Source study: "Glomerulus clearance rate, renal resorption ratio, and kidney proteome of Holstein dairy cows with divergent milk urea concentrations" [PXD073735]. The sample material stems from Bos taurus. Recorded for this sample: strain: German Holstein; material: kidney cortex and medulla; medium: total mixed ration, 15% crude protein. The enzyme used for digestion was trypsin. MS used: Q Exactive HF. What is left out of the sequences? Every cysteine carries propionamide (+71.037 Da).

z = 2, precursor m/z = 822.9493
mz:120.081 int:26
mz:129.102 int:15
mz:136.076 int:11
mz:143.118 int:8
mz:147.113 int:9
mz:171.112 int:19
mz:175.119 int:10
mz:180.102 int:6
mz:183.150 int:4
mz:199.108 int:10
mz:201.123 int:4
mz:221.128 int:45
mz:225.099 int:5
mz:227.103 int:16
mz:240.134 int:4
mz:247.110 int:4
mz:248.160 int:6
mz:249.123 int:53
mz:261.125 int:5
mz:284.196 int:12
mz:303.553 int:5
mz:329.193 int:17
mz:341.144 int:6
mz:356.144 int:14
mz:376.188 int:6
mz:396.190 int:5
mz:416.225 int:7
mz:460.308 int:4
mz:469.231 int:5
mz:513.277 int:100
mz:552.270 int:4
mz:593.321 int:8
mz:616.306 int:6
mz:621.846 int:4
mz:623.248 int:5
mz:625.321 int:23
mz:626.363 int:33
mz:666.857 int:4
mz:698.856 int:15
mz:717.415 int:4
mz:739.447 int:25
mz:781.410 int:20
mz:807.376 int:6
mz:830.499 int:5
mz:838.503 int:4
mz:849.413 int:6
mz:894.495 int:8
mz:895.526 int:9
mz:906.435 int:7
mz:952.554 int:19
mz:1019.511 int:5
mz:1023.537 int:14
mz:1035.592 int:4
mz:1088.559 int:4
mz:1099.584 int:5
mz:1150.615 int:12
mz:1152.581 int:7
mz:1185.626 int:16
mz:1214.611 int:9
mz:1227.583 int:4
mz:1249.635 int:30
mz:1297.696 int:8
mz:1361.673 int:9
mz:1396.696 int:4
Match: AVIFDM(+15.99)GGVLLPSPGR [strong]
Calculated monoisotopic mass: 1643.8705 Da; Precursor error: +8.2 ppm; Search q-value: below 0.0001; From protein: Acyl-CoA dehydrogenase family member 10 (LOC511425, A0AAA9TJ26); Position in protein: 110-125; Organism: Bos taurus; Observed mass: 1643.884 Da
Peak assignments:
175.119: y1
329.193: y3
416.225: y4
513.277: y5
626.363: y6
739.447: y7
838.503: y8
895.526: y9
952.554: y10
1099.584: y11
1214.611: y12
1361.673: y13
171.112: b2
284.196: b3
807.376: b8
906.435: b9
1019.511: b10
1035.592: y11-64
1150.615: y12-64
143.118: a2
376.188: int(IFD)
120.081: imm(F)